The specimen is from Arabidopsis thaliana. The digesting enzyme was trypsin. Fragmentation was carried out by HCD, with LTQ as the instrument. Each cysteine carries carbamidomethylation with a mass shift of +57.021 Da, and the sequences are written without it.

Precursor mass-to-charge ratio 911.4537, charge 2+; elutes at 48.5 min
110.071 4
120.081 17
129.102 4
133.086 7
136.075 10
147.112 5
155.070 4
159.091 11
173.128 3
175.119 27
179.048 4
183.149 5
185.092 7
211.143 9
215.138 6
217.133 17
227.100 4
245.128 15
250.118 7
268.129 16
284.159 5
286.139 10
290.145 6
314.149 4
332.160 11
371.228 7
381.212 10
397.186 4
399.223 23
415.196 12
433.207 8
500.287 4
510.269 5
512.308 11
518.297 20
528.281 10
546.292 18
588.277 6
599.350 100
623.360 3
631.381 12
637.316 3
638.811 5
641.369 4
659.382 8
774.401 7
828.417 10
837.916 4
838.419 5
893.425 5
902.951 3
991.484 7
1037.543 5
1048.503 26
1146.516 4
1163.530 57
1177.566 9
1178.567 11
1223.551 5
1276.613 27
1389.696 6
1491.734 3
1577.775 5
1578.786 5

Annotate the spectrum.
y1 +R at 175.12, y2 +D at 290.15, y5 +PLV at 599.35, y8 +GGD at 828.42, y9 +Y at 991.48, y10 +G at 1048.50, y11 +N[Deamidated] at 1163.53, y12 +I at 1276.61, y12^2+ at 638.81, y13 +L at 1389.70, y15 +ST at 1577.78, y16^2+ +P at 837.92, b2 +FP at 245.13, b3 +S at 332.16, b4 +T at 433.21, b5 +L at 546.29, b7 +IN[Deamidated] at 774.40, b12 at 1223.55, b3-H2O at 314.15, b4-H2O at 415.20, b5-H2O at 528.28, b6-H2O at 641.37, a2 at 217.13, a5 at 518.30, internal PL-CO at 183.15, internal PS at 185.09, internal PL at 211.14, internal TL at 215.14, internal PST-H2O at 268.13, internal PST at 286.14, internal PSTL at 399.22, internal PSTLI at 512.31, immonium F at 120.08, immonium Y at 136.08, y16^2+ isotope at 838.42, y15 isotope at 1578.79

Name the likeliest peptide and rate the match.
FPSTLIN[Deamidated]GYGGDPLVDR
Chance of being right: 99%

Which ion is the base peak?
What appears at m/z 599.350 is y5, namely the last 5 residues (PLVDR), charge 1+.